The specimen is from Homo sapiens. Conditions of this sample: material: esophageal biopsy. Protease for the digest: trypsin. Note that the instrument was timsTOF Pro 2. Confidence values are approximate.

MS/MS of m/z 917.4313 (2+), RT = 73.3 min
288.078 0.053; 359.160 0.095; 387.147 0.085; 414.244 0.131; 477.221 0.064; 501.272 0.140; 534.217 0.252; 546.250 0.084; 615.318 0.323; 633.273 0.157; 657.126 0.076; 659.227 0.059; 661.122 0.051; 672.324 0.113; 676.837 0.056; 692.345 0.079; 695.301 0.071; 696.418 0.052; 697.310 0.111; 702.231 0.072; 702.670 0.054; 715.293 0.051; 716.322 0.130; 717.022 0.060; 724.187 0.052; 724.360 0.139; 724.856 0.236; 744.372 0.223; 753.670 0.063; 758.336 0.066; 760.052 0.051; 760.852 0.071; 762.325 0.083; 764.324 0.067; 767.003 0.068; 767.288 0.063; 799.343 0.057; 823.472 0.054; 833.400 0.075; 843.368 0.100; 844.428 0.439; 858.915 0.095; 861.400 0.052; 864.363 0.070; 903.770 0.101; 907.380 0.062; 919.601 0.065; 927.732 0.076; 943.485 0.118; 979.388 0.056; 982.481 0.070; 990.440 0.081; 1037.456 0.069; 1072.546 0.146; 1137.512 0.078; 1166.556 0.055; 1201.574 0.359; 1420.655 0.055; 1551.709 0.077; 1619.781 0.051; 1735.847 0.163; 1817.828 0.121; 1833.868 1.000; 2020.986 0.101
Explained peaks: {"414.244": "y4", "501.272": "y5 +S", "615.318": "y6 +N", "844.428": "y8 +TQ", "943.485": "y9 +V", "1072.546": "y10 +E", "1201.574": "y11 +Q(deam)", "724.360": "y13^2 +FV", "288.078": "b3 +DDG", "387.147": "b4 +V", "534.217": "b5 +F", "762.325": "b7 +VQ(deam)", "990.440": "b9 +EV", "724.856": "y13^2 isotope"}
Putative peptide: DDGVFVQ(deam)EVTQNSPAAR
Probability: 99%
Theoretical neutral mass: 1832.8541 Da | Precursor error: -3.3 ppm | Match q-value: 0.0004 | Source protein: Neuroblast differentiation-associated protein AHNAK (AHNAK, Q09666) | Protein positions: 29-45 | Organism: Homo sapiens | Order not shown by the fragments: D1-G3, T10-Q11, P14-R17